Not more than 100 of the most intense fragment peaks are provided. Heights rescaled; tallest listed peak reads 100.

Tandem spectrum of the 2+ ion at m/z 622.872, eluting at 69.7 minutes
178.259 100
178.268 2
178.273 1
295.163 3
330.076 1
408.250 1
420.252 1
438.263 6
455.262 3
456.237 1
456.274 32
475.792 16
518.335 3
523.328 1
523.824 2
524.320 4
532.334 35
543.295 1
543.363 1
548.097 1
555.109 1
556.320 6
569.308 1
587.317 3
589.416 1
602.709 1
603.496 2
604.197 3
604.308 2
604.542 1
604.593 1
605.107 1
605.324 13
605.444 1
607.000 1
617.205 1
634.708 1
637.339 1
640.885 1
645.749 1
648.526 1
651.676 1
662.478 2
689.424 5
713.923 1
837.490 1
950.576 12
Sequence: TRNALPALLIY
P(correct): 90%
Calculated mass: 1243.7289 Da
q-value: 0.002
Protein match: Phosducin-like protein (PDCL, Q13371)
Residues: 229-239
Neutral mass: 1243.729 Da
Residues the ladder does not order: T1-L5, P6-L8
Fragment annotation: 532.33 b10(2+) | 475.79 b9(2+) | 950.58 b9 | 556.32 b5 | 689.42 y6 | 295.16 y2 | 523.82 b10-NH3(2+) | 837.49 b8 | 408.25 y3 | 523.33 b10-H2O(2+)

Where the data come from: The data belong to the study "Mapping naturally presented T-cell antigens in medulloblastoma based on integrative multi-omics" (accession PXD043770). Sample source (organism): Homo sapiens. Tissue lysed in CHAPS buffer; HLA-I (W6/32) and HLA-II (Tü39/L243) immunoaffinity purification, TFA elution, ultrafiltration; some ZipTip C18 desalted, others direct injection; label-free DDA on Orbitrap Fusion Lumos. Sample conditions: material: brain tumor tissue; clinical group: medulloblastoma; extract: HLA class I immunoprecipitation (W6/32). These are peptides measured without any protease digest. Tandem mass spectra were obtained on Orbitrap Fusion Lumos by means of CID fragmentation.